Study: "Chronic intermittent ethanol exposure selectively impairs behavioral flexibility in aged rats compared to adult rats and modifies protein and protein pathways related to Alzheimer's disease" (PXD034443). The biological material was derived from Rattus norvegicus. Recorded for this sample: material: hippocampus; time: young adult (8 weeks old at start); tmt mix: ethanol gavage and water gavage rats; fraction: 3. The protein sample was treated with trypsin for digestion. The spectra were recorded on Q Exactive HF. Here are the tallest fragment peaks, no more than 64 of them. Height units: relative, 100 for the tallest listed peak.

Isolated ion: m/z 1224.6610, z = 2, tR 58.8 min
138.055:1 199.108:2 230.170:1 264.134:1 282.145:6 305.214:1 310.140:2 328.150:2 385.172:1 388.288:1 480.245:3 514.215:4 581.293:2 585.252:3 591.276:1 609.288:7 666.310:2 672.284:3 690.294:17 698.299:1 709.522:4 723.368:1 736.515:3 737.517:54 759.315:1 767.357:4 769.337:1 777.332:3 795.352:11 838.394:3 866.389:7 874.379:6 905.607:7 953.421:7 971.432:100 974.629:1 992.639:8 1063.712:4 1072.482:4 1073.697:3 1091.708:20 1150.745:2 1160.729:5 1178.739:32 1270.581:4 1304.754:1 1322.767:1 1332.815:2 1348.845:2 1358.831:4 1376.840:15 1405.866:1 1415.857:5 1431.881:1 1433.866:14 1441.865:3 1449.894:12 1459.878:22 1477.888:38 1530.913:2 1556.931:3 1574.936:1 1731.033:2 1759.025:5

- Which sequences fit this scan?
  1) (tmtpro)-K(tmtpro)PASVSPTTPPSPTEGEAS (near certain)

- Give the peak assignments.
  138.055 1 ?
199.108 2 internal-PT
230.170 1 ?
264.134 1 internal-PPS-H2O
282.145 6 internal-PPS
305.214 1 cleaved tag
310.140 2 internal-PTE-H2O
328.150 2 internal-PTE
385.172 1 internal-PTEG
388.288 1 ?
480.245 3 internal-PPSPT
514.215 4 internal-PTEGE
581.293 2 internal-PTTPPS
585.252 3 internal-PTEGEA
591.276 1 ?
609.288 7 internal-PPSPTE
666.310 2 ?
672.284 3 y(7)-H2O
690.294 17 y(7)
698.299 1 ?
709.522 4 a(1)
723.368 1 ?
736.515 3 ?
737.517 54 b(1)
759.315 1 y(8)-H2O
767.357 4 ?
769.337 1 ?
777.332 3 y(8)
795.352 11 ?
838.394 3 ?
866.389 7 ?
874.379 6 y(9)
905.607 7 b(3)
953.421 7 y(10)-H2O
971.432 100 y(10)
974.629 1 b(4)-H2O
992.639 8 b(4)
1063.712 4 a(5)
1072.482 4 y(11)
1073.697 3 b(5)-H2O
1091.708 20 b(5)
1150.745 2 a(6)
1160.729 5 b(6)-H2O
1178.739 32 b(6)
1270.581 4 y(13)
1304.754 1 ?
1322.767 1 ?
1332.815 2 ?
1348.845 2 a(8)
1358.831 4 b(8)-H2O
1376.840 15 b(8)
1405.866 1 ?
1415.857 5 ?
1431.881 1 ?
1433.866 14 ?
1441.865 3 ?
1449.894 12 a(9)
1459.878 22 b(9)-H2O
1477.888 38 b(9)
1530.913 2 ?
1556.931 3 b(10)-H2O
1574.936 1 b(10)
1731.033 2 a(12)
1759.025 5 b(12)

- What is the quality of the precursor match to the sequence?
  By calculation the m/z is 1224.6593, which means an error of +1.4 ppm.

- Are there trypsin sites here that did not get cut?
  There are none.